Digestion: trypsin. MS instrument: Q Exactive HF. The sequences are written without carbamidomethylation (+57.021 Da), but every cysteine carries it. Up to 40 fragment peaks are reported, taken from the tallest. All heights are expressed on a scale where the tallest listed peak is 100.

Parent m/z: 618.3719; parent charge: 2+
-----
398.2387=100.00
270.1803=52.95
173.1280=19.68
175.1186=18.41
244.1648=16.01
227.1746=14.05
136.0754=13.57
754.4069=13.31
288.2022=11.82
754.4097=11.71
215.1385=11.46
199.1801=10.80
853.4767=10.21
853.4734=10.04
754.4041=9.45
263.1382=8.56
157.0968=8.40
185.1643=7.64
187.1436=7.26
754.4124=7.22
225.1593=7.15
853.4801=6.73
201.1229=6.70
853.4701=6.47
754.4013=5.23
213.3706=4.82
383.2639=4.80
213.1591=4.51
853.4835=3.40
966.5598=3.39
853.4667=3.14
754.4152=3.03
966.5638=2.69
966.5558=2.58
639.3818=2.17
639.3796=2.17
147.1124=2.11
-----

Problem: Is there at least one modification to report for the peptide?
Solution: Yep: deamidation on N6.

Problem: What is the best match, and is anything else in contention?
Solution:
1. GVLLVN(+0.98)GAIPGPK (99%)

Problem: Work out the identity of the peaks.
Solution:
  147.1124 y1 +K
  244.1648 y2 +P
  398.2387 y4 +PG
  639.3818 y7 +GAI
  754.4097 y8 +N(+0.98)
  853.4767 y9 +V
  966.5638 y10 +L
  157.0968 b2 +GV
  270.1803 b3 +L
  383.2639 b4 +L
  185.1643 int. VL-CO
  199.1801 int. LL-CO
  213.1591 int. VL
  227.1746 int. LL

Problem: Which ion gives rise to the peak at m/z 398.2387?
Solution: Peak m/z 398.2387 -> y4: the last 4 residues (PGPK), charge 1+.